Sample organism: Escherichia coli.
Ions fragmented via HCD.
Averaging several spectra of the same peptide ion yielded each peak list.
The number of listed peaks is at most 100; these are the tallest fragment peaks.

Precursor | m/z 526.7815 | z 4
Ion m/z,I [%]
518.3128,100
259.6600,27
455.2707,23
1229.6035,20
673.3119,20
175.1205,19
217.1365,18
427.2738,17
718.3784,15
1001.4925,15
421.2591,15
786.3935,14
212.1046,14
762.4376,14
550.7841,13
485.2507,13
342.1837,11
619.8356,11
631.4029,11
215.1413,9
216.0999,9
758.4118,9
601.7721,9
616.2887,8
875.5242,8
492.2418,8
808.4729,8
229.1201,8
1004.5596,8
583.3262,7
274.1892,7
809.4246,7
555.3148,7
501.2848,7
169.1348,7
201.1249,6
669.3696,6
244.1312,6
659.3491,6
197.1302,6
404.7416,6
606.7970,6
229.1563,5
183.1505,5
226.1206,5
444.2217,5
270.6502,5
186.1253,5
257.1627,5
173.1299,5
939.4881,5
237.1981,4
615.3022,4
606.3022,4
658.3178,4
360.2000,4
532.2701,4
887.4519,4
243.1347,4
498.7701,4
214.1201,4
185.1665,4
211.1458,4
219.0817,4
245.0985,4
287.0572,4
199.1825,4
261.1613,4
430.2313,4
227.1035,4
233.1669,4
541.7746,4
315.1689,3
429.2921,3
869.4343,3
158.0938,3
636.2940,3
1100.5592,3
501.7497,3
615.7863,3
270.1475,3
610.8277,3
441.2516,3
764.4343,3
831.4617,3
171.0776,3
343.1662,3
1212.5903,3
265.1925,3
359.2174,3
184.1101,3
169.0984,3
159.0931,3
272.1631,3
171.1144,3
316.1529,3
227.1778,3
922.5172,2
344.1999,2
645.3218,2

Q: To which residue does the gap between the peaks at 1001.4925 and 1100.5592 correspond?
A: The gap comes to 99.0667. The residue that fits is valine (V), residue mass 99.0684.

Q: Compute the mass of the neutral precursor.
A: Neutral mass: 2103.097 Da; formula: (m/z − 1.00728) × 4.

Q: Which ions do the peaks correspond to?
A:
mz,ion
175.1205,y1+
274.1892,y2+
421.2591,y3+
518.3128,y4+
259.6600,y4++
631.4029,y5+
762.4376,y6+
875.5242,y7+
1004.5596,y8+
485.2507,b4+
616.2887,b5+
673.3119,b6+
786.3935,b7+
887.4519,b8+
1001.4925,b9+
1100.5592,b10+
550.7841,b10++
1229.6035,b11+
615.3022,b11++
158.0938,y1-NH3+
257.1627,y2-NH3+
501.2848,y4-NH3+
869.4343,b8-H2O+
492.2418,b9-H2O++
541.7746,b10-H2O++
606.3022,b11-H2O++
606.7970,b11-NH3++
645.3218,a6+
758.4118,a7+
171.1144,int GL
183.1505,int IP-CO
186.1253,int NV-CO
197.1302,int LT-H2O
201.1249,int VE-CO
211.1458,int IP
214.1201,int NV
215.1413,int LT
216.0999,int TN
229.1201,int VE
243.1347,int EI
272.1631,int GLT
315.1689,int TNV
342.1837,int MIP
343.1662,int NVE
344.1999,int PFV
455.2707,int IMIP

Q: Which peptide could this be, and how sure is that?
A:
1) VRNDMGLTNVEIMIPFVR [99%]

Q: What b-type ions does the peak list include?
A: b4, b5, b6, b7, b8, b9, b10 and b11.

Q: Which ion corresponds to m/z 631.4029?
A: m/z 631.4029 is due to y5+, that is, the last 5 residues (IPFVR), charge 1+.

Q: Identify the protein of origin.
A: Phosphoenolpyruvate synthase (ppsA, P23538), residues 632 to 649.

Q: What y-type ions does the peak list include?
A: y1, y2, y3, y4, y5, y6, y7 and y8.